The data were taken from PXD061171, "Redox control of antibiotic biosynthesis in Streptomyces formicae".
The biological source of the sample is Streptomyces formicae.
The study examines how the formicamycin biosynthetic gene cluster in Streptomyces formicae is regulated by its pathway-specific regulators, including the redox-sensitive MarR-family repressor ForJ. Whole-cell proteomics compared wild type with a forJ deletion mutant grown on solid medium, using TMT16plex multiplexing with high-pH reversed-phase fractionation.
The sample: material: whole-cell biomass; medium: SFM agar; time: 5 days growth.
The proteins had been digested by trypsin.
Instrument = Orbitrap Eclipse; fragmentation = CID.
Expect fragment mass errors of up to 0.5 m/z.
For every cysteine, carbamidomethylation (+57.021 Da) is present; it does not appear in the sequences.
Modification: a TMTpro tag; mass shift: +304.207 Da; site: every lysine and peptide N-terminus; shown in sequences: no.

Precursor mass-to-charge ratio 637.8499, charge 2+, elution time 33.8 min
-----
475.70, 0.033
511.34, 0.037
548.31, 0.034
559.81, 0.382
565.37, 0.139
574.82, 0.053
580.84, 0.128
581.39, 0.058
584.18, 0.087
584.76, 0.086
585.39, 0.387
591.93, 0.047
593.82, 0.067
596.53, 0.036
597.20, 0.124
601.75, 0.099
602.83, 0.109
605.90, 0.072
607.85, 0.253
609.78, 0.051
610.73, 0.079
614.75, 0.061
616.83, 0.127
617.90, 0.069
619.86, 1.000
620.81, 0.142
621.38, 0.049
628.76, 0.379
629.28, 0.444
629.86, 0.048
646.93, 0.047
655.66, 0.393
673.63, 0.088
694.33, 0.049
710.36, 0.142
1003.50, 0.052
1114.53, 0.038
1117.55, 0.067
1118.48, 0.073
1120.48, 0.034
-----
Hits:
- FEEHRPR | 98%
Mods: only the fixed ones
Theoretical neutral mass: 1273.6852 Da
Matched intensity: 16%
Cleavages seen: 3 of 6
Protein's organism: Streptomyces formicae
Measured neutral mass: 1273.685 Da
Order not fixed by the main ion series: F1-E2, H4-R5, P6-R7
Fragment ions:
548.31	y4-NH3+
565.37	y4+
581.39	b2+
629.28	precursor-H2O++
694.33	y5+
710.36	b3+
1003.50	b5+